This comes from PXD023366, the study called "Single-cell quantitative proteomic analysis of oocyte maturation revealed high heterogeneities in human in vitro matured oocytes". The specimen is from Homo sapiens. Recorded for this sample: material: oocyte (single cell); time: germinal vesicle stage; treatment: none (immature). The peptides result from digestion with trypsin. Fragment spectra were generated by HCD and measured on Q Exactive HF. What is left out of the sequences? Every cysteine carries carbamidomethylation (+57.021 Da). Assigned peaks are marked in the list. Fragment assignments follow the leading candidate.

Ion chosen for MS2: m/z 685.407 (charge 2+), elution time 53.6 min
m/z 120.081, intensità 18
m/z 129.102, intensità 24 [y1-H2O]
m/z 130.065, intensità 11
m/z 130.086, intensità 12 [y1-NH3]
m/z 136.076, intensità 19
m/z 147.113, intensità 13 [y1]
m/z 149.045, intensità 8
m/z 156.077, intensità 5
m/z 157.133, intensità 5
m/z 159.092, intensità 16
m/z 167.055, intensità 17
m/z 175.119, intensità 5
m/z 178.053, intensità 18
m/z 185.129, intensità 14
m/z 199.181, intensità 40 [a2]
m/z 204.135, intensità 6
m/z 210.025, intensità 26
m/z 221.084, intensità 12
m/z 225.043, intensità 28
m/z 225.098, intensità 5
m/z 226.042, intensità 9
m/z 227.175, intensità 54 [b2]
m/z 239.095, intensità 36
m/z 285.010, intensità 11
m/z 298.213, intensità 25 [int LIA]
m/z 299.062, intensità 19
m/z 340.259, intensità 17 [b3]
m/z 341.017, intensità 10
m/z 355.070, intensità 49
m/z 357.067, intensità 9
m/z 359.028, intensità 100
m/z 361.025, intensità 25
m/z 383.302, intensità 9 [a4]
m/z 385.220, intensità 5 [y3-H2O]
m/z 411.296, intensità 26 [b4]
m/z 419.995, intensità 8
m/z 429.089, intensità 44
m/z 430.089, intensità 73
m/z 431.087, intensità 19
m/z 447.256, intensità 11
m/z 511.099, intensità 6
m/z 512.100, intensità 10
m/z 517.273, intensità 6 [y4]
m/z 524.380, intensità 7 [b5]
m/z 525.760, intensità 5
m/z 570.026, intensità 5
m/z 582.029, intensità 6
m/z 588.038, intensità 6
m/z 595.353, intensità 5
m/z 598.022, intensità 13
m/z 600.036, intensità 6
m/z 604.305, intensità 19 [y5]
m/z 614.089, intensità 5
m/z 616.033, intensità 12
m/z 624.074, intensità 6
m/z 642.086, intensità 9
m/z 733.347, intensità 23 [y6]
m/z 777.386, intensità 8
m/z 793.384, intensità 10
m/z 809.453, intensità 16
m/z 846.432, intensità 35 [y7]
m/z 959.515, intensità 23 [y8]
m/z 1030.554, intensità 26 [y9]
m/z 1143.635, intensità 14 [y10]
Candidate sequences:
#1 LLIALLESNQQK, secure, 99%
Monoisotopic mass: 1368.7977 Da; Bond coverage: 8 of 11; Protein match: Serine--tRNA ligase, mitochondrial (SARS2, Q9NP81); Protein positions: 460-471; Taxon: Homo sapiens; Order taken from the database: N9-Q11